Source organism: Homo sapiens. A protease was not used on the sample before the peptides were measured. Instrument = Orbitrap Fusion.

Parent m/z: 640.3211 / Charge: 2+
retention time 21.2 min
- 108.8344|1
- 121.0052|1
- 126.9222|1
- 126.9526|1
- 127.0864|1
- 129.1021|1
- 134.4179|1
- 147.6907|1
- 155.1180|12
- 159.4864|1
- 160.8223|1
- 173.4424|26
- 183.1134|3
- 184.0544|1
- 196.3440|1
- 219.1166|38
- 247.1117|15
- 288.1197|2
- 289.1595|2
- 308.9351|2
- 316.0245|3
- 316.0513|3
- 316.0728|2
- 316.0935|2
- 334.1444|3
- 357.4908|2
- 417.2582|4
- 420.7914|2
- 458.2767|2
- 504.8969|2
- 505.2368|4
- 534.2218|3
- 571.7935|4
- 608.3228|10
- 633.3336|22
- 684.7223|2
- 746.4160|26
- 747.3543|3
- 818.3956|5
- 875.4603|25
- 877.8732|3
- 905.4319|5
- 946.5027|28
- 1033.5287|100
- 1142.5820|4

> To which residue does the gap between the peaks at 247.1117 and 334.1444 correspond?
The observed gap, 87.0327, agrees with the residue mass of serine (S), 87.0320.

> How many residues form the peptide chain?
Peptide length = 11 residues.

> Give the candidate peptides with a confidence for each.
M[Oxidation]VSAEISENRK
P(correct): 99%

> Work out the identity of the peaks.
129.1021 [y1-H2O]; 183.1134 [b2-CH4SO]; 219.1166 [a2]; 247.1117 [b2]; 288.1197 [SAE internal]; 334.1444 [b3]; 417.2582 [y3]; 534.2218 [b5]; 608.3228 [p-CH4SO++]; 633.3336 [y5]; 746.4160 [y6]; 875.4603 [y7]; 946.5027 [y8]; 1033.5287 [y9]

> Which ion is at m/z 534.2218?
It is b5 at m/z 534.2218: the first 5 residues (MVSAE), charge 1+.

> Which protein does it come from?
Splicing regulator SDE2 (SDE2, Q6IQ49), residues 182 to 192.